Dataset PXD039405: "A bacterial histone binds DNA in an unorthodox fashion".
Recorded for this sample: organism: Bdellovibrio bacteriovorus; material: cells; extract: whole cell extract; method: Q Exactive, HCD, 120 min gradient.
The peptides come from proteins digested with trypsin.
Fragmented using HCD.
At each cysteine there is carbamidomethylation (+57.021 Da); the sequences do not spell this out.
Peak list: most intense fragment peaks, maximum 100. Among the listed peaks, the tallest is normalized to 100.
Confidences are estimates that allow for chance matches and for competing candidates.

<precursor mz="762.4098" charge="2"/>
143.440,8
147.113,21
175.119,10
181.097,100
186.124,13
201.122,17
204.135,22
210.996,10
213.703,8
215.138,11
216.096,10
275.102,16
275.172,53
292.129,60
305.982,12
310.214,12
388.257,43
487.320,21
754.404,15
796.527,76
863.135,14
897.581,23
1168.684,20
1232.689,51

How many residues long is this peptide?
Its length is 14 residues.

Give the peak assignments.
y1 147.11
y2-H2O 186.12
y2 204.14
int(QS) 216.10
b2-NH3 275.10
y3 275.17
b2 292.13
int(PLV) 310.21
y4 388.26
y5 487.32
y8 796.53
y9 897.58
y12 1232.69

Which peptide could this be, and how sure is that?
YQSTM[+15.9949]TPLVVIAGK
P(correct): 99%

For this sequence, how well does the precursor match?
The calculated m/z is 762.4105, so the error is -1.0 ppm.

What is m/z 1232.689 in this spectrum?
Assignment for m/z 1232.689: y12, i.e. the last 12 residues (STMTPLVVIAGK), charge 1+.

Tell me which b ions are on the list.
b2.